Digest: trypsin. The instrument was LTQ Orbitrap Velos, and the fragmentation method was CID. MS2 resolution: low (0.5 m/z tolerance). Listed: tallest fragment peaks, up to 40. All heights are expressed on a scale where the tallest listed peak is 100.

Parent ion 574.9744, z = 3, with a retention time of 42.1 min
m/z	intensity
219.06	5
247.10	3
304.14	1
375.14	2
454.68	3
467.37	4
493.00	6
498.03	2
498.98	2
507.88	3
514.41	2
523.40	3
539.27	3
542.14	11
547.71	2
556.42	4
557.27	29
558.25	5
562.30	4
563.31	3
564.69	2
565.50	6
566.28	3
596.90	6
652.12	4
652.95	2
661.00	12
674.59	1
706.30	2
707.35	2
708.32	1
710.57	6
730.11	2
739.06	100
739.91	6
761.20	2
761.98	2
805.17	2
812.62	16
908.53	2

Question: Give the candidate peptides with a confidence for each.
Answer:
* VFGVQFHPEVVHTAR | 99%

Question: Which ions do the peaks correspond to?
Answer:
mz,ion
908.53,y8+
454.68,y8++
523.40,y9++
596.90,y10++
661.00,y11++
710.57,y12++
739.06,y13++
812.62,y14++
542.14,y14+++
247.10,b2+
219.06,a2+